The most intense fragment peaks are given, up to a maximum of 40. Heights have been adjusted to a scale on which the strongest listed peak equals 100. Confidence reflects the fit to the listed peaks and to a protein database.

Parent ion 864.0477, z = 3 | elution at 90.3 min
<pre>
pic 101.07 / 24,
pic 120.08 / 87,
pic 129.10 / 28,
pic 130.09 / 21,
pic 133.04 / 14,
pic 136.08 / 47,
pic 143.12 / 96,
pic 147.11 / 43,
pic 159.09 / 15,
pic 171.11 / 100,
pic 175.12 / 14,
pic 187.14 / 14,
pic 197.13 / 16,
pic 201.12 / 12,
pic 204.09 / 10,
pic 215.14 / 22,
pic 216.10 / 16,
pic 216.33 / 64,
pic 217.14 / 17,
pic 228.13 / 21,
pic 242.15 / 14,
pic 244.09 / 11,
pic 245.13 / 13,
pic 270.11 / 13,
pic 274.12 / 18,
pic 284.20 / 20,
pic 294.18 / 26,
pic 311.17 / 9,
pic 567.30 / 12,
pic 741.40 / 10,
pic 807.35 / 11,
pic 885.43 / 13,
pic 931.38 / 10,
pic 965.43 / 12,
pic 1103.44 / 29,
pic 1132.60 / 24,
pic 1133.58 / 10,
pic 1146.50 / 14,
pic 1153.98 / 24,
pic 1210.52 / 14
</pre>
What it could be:
1. AVLTSQETLFGGSDC[Carbamidomethyl]TGNFC[Carbamidomethyl]LFK plus a calcium ion in place of two protons (+37.947 Da), site not determined (prob. 0.40)
Neutral mass: 2589.121 Da
Annotated peaks: y(1) +K (147.11) | y(2) +F (294.18) | y(4) +C[Carbamidomethyl]L (567.30) | y(7) +GNF (885.43) | y(9) +C[Carbamidomethyl]T (1146.50) | y(16)++ (931.38) | y(19)++ +SQE (1103.44) | y(20)++ +T (1153.98) | y(21)++ +L (1210.52) | y(21)+++ (807.35) | b(2) +AV (171.11) | b(3) +L (284.20) | y(1)-H2O (129.10) | y(1)-NH3 (130.09) | a(2) (143.12) | internal-LT-CO (187.14) | internal-LT-H2O (197.13) | internal-LT (215.14) | internal-SQ (216.10) | internal-C[Carbamidomethyl]L (274.12) | Q immonium (101.07) | F immonium (120.08) | C(cam) immonium (133.04)

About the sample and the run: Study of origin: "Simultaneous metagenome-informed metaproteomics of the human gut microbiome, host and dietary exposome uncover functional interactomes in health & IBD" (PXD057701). The study covers Homo sapiens and Mus musculus. Cleavage enzyme: trypsin. The data were collected using HCD fragmentation.